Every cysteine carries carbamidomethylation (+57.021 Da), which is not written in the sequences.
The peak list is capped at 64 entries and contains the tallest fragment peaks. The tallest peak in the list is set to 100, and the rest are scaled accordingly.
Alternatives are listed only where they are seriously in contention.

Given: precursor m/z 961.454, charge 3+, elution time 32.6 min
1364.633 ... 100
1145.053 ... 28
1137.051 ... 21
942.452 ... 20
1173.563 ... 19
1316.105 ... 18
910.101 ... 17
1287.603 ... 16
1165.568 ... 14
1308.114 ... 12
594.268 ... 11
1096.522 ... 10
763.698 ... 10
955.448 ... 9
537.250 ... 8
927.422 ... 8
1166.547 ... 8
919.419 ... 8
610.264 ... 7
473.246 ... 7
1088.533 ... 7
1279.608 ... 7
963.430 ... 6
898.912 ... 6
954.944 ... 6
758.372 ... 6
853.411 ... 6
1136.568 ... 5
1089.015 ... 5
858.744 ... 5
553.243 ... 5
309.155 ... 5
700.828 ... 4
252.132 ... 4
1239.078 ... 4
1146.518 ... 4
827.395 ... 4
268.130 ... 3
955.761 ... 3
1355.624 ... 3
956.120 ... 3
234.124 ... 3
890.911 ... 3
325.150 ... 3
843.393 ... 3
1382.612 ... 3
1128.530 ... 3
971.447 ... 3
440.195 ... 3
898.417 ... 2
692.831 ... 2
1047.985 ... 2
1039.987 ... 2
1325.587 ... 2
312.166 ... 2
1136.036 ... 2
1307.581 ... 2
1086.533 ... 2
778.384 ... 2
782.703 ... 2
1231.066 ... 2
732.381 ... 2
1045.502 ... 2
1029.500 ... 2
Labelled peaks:
- 1364.63: y30++
- 1145.05: y25++
- 942.45: y31+++
- 1173.56: y26++
- 1316.11: y29++
- 910.10: y30+++
- 1287.60: y28++
- 594.27: b7
- 1096.52: y24++
- 955.45: precursor-H2O+++
- 537.25: b6
- 919.42: y20++
- 473.25: y5
- 954.94: y21++
- 553.24: PMGPP[Oxidation]G internal
- 309.16: b4
- 700.83: y15++
- 252.13: b3
- 1239.08: y27++
- 268.13: GPP[Oxidation] internal
- 955.76: precursor-NH3+++
- 1355.62: y30-H2O++
- 234.12: b3-H2O
- 890.91: y19++
- 325.15: GPP[Oxidation]G internal
- 843.39: y9
- 971.45: y11
- 440.20: PGPMG internal
- 1039.99: y23++
- 312.17: y3-NH3
- 1136.04: y25-H2O++
- 1307.58: y29-NH3++
- 1045.50: b12
Best hit: GPPGPMGPP[Oxidation]GLAGPPGESGREGAP[Oxidation]GAEGSPGR
Probability: 20%
Runners-up: GPPGPMGPPGLAGPP[Oxidation]GESGREGAP[Oxidation]GAEGSPGR (10%); GPPGPMGPP[Oxidation]GLAGPP[Oxidation]GESGREGAPGAEGSPGR (5%)
Neutral mass: 2881.340 Da

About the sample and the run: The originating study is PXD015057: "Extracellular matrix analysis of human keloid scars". Source species: Homo sapiens. The sample: material: dermis (de-epithelialized skin); extract: 4 M guanidine hydrochloride (integral ECM fraction). Digestion: trypsin. Instrument of acquisition: Q Exactive.